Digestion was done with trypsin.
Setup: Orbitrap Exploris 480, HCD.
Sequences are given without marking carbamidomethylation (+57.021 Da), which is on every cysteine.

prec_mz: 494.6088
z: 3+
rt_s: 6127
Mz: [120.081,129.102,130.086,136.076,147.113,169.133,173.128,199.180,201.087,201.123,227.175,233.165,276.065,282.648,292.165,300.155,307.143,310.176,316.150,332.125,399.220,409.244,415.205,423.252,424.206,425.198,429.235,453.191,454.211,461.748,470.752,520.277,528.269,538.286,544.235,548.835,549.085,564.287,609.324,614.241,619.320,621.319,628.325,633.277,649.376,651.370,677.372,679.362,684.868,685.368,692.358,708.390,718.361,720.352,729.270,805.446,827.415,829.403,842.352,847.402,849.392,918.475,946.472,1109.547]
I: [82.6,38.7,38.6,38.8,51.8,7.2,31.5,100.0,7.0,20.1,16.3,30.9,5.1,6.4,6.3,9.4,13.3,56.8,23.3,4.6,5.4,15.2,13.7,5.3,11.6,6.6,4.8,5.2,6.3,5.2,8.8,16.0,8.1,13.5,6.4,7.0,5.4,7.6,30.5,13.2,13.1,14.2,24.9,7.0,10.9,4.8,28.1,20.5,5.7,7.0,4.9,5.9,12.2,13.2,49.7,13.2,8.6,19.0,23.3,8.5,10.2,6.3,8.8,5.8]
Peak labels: y(1) +K at 147.113, y(2) +Y at 310.176, y(3) +V at 409.244, y(4) +E at 538.286, y(5) +A at 609.324, y(6) +V at 708.390, y(7) +P at 805.446, y(9) 2+ +D(na)L at 528.269, y(11) 2+ +SL at 628.325, y(12) 2+ +I at 684.868, b(2) +II at 227.175, y(1)-H2O at 129.102, y(1)-NH3 at 130.086, y(2)-H2O at 292.165, y(4)-H2O at 520.277, y(11)-H2O 2+ at 619.320, a(2) at 199.180, internal-IS-CO at 173.128, internal-AE at 201.087, internal-IS at 201.123, internal-VAE at 300.155, internal-VAEV at 399.220, immonium Y at 136.076, y(12) 2+ iso1 at 685.368
Top hit: IISLDLPVAEVYK with a sodium ion in place of a proton (+21.982 Da); the site is not settled (prob. 90%)
Precursor neutral mass: 1480.805 Da